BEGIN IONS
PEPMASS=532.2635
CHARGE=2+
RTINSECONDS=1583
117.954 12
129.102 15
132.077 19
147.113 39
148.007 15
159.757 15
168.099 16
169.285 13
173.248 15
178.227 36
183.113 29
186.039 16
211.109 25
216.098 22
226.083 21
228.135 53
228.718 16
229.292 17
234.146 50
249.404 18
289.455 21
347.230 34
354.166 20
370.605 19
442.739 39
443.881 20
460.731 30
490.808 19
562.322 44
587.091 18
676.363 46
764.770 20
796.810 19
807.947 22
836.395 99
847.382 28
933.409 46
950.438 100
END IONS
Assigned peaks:
m/z 129.102: y1-18
m/z 147.113: y1
m/z 211.109: b2-17
m/z 216.098: internal-NT
m/z 228.135: b2
m/z 234.146: y2
m/z 347.230: y3
m/z 562.322: y5
m/z 676.363: y6
m/z 836.395: y7
m/z 933.409: y8-17
m/z 950.438: y8
Candidate: INC(+57.02)NTNLSK
Reliability: confident, 99%
Other contenders: none found
Modified residues: carbamidomethylation on C3
Elemental formula: C42H74N14O16S
Mass error: -0.3 ppm
Cleavages seen: 7 of 8
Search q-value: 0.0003
Protein match: Kinesin, putative (PBANKA_1458800, A0A509AVN2)
Position in protein: 709-717
Species: Plasmodium berghei
Order taken from the database: T5-N6

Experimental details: organism=Plasmodium berghei ANKA. Sample details: strain: ANKA. Peptides were produced with trypsin as the protease. These spectra were measured on Orbitrap Fusion Lumos.